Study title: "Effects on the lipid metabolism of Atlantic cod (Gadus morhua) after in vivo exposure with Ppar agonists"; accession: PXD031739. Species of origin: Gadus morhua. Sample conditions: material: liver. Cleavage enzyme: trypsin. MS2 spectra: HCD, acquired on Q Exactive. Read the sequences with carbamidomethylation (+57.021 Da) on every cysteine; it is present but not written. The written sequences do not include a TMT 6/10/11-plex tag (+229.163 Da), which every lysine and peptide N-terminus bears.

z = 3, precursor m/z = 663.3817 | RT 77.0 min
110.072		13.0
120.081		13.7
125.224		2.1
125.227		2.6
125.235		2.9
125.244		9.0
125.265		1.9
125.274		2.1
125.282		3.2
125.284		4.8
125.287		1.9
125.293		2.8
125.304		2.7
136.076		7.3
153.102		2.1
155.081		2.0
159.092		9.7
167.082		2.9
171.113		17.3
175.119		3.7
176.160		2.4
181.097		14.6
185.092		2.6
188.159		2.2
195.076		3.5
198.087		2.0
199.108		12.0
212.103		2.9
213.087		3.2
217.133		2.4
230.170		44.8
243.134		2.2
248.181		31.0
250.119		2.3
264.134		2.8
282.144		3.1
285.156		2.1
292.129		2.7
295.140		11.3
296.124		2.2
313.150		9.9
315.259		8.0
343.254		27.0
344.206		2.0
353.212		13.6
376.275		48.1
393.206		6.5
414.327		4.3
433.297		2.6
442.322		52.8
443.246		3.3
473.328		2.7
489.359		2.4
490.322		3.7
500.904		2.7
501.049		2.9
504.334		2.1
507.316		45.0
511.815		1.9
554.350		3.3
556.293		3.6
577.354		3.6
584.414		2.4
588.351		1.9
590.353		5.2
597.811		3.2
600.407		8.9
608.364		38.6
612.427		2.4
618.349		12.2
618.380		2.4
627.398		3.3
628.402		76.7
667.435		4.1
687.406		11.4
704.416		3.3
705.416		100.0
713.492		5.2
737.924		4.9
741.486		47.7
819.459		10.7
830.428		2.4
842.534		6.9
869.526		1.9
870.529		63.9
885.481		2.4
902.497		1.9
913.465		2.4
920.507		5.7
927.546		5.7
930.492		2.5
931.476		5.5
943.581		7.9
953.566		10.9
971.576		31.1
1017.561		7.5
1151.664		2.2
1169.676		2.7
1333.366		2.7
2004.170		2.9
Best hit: LVWIETPTNPTMK
Estimated probability: 99%
Elemental formula: C86[13C]8H152N18[15N]2O24S
Backbone bonds with an ion: 12 of 12
Protein match: Cystathionine gamma-lyase (CTH, A0A8C5CJY6)
Protein's organism: Gadus morhua
Precursor neutral mass: 1987.123 Da
Stretches of unproven order: none
Identified fragments: 159.092 Imm-W; 171.113 internal-TP-28; 181.097 internal-TP-18; 199.108 internal-TP; 212.103 internal-NP; 230.170 cleaved tag; 243.134 internal-IE; 295.140 internal-PTN-18; 313.150 internal-PTN; 315.259 a1; 343.254 b1; 344.206 y4-18^2+; 353.212 y4^2+; 376.275 y1; 414.327 a2; 442.322 b2; 507.316 y2; 590.353 y3-18; 600.407 a3; 608.364 y3; 628.402 b3; 687.406 y4-18; 705.416 y4; 713.492 a4; 741.486 b4; 819.459 y5; 842.534 a5; 870.529 b5; 902.497 y6-18; 920.507 y6; 943.581 a6; 953.566 b6-18; 971.576 b6; 1017.561 y7; 1151.664 b8-18; 1169.676 b8